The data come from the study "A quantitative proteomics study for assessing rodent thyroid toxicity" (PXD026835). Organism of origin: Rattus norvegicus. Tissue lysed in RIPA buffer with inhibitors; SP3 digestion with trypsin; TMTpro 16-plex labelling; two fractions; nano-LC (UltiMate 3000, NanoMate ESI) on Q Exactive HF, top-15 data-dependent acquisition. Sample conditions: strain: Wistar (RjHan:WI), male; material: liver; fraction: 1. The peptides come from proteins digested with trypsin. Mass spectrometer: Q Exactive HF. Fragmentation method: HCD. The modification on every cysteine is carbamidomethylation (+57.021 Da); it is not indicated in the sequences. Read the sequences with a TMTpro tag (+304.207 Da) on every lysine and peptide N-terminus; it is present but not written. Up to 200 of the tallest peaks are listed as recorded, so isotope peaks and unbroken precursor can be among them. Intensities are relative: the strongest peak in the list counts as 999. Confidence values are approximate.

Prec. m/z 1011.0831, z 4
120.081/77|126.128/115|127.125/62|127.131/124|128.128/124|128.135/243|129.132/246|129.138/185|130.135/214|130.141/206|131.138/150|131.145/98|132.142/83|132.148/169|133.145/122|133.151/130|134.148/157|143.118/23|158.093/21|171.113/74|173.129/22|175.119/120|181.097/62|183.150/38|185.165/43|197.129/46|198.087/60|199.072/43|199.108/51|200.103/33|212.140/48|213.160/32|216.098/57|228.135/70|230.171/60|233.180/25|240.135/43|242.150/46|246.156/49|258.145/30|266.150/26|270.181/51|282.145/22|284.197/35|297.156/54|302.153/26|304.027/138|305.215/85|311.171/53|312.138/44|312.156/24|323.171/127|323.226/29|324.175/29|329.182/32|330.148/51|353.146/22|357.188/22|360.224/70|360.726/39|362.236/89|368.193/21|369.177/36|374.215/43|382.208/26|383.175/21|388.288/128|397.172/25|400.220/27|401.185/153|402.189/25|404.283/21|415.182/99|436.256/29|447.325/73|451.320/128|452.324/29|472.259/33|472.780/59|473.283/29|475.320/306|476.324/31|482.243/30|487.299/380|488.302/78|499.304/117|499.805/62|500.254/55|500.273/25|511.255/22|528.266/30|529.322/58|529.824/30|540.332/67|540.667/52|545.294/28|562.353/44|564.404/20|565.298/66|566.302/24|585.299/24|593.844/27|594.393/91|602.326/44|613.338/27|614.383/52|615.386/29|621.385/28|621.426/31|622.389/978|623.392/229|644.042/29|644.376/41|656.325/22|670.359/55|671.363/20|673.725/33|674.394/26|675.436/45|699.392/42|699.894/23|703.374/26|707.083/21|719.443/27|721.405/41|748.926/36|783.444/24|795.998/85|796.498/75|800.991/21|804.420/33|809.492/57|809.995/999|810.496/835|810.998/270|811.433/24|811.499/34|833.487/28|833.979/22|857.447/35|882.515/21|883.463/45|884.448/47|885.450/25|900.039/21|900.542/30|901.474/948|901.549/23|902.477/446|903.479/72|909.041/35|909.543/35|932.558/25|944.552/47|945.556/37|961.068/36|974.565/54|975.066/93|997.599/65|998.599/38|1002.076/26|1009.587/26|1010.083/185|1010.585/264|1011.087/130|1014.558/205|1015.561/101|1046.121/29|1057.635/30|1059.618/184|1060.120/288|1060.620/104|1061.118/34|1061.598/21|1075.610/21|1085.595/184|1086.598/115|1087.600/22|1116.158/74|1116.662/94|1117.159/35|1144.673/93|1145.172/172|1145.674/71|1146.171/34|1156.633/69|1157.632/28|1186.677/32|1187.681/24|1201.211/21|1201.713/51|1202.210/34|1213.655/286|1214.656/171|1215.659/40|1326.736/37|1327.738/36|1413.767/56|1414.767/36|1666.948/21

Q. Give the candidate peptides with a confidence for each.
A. GIFPPQLEKPTMAVIGLVQSLGAAIPTTDLQAR, 0.99

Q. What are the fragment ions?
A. 175.119 y1, 246.156 y2, 374.215 y3, 487.299 y4, 602.326 y5, 703.374 y6, 804.420 y7, 901.474 y8, 1014.558 y9, 1085.595 y10, 1156.633 y11, 1213.655 y12, 1326.736 y13, 1413.767 y14, 362.236 b1, 475.320 b2, 622.389 b3, 719.443 b4, 944.552 b6, 1057.635 b7, 1186.677 b8, 809.995 b9^2, 909.041 b11^2, 974.565 b12^2, 1059.618 b14^2, 1116.158 b15^2, 1144.673 b16^2, 1201.211 b17^2, 158.093 y1-NH3, 357.188 y3-NH3, 585.299 y5-NH3, 883.463 y8-H2O, 884.448 y8-NH3, 800.991 b9-H2O^2, 900.039 b11-H2O^2, 447.325 a2, 594.393 a3, 1011.087 parent^4, 143.118 internal AV-CO, 171.113 internal AV, 181.097 internal PT-H2O, 185.165 internal VI-CO, 198.087 internal QS-H2O, 199.108 internal PT, 200.103 internal QA, 213.160 internal VI, 216.098 internal QS, 228.135 internal VQ, 240.135 internal SLG-H2O, 242.150 internal QL, 258.145 internal SLG, 270.181 internal VIG, 284.197 internal AVI, 302.153 internal MAV, 311.171 internal QSL-H2O, 312.138 internal PTM-H2O, 323.171 internal PPQ, 329.182 internal QSL, 330.148 internal PTM, 401.185 internal PTMA, 415.182 internal PTTD, 436.256 internal PPQL, 500.254 internal PTMAV, 528.266 internal PTTDL, 562.353 internal EK, 565.298 internal PPQLE, 613.338 internal PTMAVI, 656.325 internal PTTDLQ, 675.436 internal LEK, 900.542 internal PQLEK, 997.599 internal PPQLEK, 120.081 Imm-F, 305.215 cleaved tag, 126.128 reporter ion, 127.125 reporter ion, 127.131 reporter ion, 128.128 reporter ion, 128.135 reporter ion, 129.132 reporter ion, 129.138 reporter ion, 130.135 reporter ion, 130.141 reporter ion, 131.138 reporter ion, 131.145 reporter ion, 132.142 reporter ion, 132.148 reporter ion, 133.145 reporter ion, 133.151 reporter ion, 134.148 reporter ion, 324.175 internal PPQ iso1, 402.189 internal PTMA iso1, 476.324 b2 iso1, 488.302 y4 iso1, 566.302 internal PPQLE iso1, 623.392 b3 iso1, 810.496 b9^2 iso1, 810.998 b9^2 iso2, 811.499 b9^2 iso3, 885.450 y8-NH3 iso1, 901.549 internal PQLEK iso1, 902.477 y8 iso1, 903.479 y8 iso2, 909.543 b11^2 iso1, 945.556 b6 iso1, 975.066 b12^2 iso1, 998.599 internal PPQLEK iso1, 1015.561 y9 iso1, 1060.120 b14^2 iso1, 1060.620 b14^2 iso2, 1061.118 b14^2 iso3, 1086.598 y10 iso1, 1087.600 y10 iso2, 1116.662 b15^2 iso1, 1117.159 b15^2 iso2, 1145.172 b16^2 iso1, 1145.674 b16^2 iso2, 1146.171 b16^2 iso3, 1157.632 y11 iso1, 1187.681 b8 iso1, 1201.713 b17^2 iso1, 1202.210 b17^2 iso2, 1214.656 y12 iso1, 1215.659 y12 iso2, 1327.738 y13 iso1, 1414.767 y14 iso1

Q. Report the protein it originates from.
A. Flavin-containing monooxygenase 3 (Fmo3, Q9EQ76), residues 355 to 387.